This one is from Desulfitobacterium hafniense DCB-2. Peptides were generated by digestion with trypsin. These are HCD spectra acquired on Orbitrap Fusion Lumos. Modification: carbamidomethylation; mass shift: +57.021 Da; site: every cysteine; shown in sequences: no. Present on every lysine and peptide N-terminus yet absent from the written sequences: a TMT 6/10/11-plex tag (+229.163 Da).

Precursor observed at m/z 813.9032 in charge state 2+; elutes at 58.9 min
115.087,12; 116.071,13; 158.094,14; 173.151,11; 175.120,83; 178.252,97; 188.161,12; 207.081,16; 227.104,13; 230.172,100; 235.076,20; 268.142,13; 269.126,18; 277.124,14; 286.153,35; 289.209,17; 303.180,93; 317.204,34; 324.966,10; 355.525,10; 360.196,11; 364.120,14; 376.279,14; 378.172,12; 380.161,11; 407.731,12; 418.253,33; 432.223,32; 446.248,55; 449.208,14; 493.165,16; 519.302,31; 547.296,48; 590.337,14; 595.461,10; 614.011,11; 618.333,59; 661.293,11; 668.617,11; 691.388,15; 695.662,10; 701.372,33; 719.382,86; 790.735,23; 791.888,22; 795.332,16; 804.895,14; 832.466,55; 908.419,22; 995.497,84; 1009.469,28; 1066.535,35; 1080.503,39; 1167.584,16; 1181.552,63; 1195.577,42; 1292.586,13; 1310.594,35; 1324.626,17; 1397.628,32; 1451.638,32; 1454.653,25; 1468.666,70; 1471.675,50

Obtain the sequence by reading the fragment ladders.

The precursor sits at m/z 813.9032 with charge 2+, so the neutral mass is 1625.792 Da.

The y ions, taken from the C-terminus, build up from water plus a proton (19.018):
y1 175.120: +156.102 = R
y2 303.180: +128.060 = Q
y3 432.223: +129.043 = E
y? 795.332: +363.109 = a gap of unknown composition
y? 908.419: +113.087 = L/I
y? 1009.469: +101.050 = T
y? 1080.503: +71.034 = A
y? 1181.552: +101.049 = T
y? 1310.594: +129.042 = E
What is left from the last y ion to MH+: 316.21 = S with the terminal +229.16

Starting from a proton (1.007), the b series reads from the N-terminus:
b1 317.204: +316.197 = S with the terminal +229.16
b2 446.248: +129.044 = E
b3 547.296: +101.048 = T
b4 618.333: +71.037 = A
b5 719.382: +101.049 = T
b6 832.466: +113.084 = L/I
b7 995.497: +163.031 = M(+31.99)
b8 1066.535: +71.038 = A
b9 1195.577: +129.042 = E
b10 1324.626: +129.049 = E
Delta (MH+ - H2O - last b): 284.16 = perhaps Q + R (order unknown)

It matches SETATIM[+31.9898]AEEQR, which is 1625.777 Da by calculation. The mass differences alone cannot distinguish L from I.

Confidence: fairly confident, 85%
Fragment ions: 158.094 = y1-NH3; 175.120 = y1; 207.081 = int. M[+31.9898]A-CO; 230.172 = cleaved tag; 235.076 = int. M[+31.9898]A; 277.124 = int. IM[+31.9898]; 286.153 = y2-NH3; 289.209 = a1; 303.180 = y2; 317.204 = b1; 364.120 = int. M[+31.9898]AE; 378.172 = int. TIM[+31.9898]; 418.253 = a2; 432.223 = y3; 446.248 = b2; 449.208 = int. ATIM[+31.9898]; 493.165 = int. M[+31.9898]AEE; 519.302 = a3; 547.296 = b3; 590.337 = a4; 618.333 = b4; 691.388 = a5; 701.372 = b5-H2O; 719.382 = b5; 795.332 = y6; 804.895 = precursor-H2O 2+; 832.466 = b6; 908.419 = y7; 995.497 = b7; 1009.469 = y8; 1066.535 = b8; 1080.503 = y9; 1167.584 = a9; 1181.552 = y10; 1195.577 = b9; 1292.586 = y11-H2O; 1310.594 = y11; 1324.626 = b10